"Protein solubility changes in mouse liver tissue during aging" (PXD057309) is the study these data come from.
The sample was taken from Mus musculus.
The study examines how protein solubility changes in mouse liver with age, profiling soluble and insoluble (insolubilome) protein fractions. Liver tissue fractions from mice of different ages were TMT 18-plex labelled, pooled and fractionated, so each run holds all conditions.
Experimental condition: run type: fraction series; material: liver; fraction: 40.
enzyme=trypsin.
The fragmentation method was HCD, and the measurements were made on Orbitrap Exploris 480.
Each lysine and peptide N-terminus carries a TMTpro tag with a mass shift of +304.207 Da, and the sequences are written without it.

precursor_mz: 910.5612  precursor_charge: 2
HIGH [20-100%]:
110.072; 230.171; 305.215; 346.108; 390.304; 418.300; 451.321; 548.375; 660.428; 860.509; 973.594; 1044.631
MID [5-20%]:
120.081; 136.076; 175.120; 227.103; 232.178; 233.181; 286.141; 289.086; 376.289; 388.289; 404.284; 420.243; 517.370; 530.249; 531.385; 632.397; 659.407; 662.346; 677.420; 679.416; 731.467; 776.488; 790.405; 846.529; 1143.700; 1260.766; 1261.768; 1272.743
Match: ILEAELAVEPK [0.99]
Modifications: only the fixed ones
Chemical formula: C71[13C]14H144N14[15N]4O24
Calculated mass: 1819.0952 Da
Bond coverage: 10 of 10
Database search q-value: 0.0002
Precursor neutral mass: 1819.108 Da
Order not shown by the fragments: none
Assignments: y1 451.321, y2 548.375, y3 677.420, y4 776.488, b1 418.300, b2 531.385, b3 660.428, b4 731.467, b5 860.509, b6 973.594, b7 1044.631, b8 1143.700, b9 1272.743, y3-H2O 659.407, a1 390.304, int EP 227.103, tag ion 305.215